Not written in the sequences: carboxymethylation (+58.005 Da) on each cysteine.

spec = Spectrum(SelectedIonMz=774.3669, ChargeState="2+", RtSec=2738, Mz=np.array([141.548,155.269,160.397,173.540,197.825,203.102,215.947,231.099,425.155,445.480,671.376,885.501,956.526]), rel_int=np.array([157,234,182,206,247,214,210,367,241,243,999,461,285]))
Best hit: TEEACATLPGELAGK, 0.90
Formula: C64H106N16O26S; Calculated mass: 1546.7185 Da; Backbone bonds with an ion: 4 of 14; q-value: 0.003; Protein's organism: Mytilus edulis; Residues the ladder does not order: T1-E2, E3-C5, T7-L8, P9-K15
Peak annotations: a_2 203.102 | b_2 231.099 | y_7 671.376 | y_9 885.501 | y_10 956.526

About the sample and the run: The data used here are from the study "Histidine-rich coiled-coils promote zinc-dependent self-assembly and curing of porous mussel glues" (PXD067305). Taxonomy: Mytilus edulis. The study examines a histidine-rich mussel foot protein (mefp-12) and its role in zinc-dependent assembly and curing of mussel adhesive plaques. Gel bands of mussel glue proteins were analysed by proteomics to identify proteins. Cleavage enzyme: trypsin. Acquisition was done on Orbitrap Fusion.